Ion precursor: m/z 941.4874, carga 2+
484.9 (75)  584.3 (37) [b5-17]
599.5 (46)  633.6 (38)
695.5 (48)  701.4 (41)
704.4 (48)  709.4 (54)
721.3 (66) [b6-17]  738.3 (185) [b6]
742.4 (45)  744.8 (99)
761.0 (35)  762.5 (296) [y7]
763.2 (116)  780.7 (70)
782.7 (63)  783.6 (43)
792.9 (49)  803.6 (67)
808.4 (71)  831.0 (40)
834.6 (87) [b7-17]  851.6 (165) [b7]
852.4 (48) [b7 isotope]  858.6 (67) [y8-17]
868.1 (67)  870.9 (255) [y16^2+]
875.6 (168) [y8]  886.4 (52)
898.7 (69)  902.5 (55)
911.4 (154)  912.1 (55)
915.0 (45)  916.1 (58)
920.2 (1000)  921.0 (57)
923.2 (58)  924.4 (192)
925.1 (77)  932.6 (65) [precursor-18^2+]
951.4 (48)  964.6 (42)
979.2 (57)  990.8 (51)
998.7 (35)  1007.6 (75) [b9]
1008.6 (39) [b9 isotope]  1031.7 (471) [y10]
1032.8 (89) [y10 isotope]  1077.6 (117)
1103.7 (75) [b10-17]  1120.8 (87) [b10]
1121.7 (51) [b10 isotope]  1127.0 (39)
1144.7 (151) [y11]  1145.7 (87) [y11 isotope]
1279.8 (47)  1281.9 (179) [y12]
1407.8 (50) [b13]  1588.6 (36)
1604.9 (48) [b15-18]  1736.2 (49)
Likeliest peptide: [+43.0058]-VTDNQHIGVIGTENTIK, likely
Neutral mass: 1880.960 Da

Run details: The analysed material came from Bacillus subtilis subsp. subtilis str. 168. Experimental condition: strain: 168 trp+; material: cells; extract: Lys-C digest; method: LTQ Orbitrap Elite, CID. Fragmented by CID. MS2 resolution: low (0.5 m/z tolerance).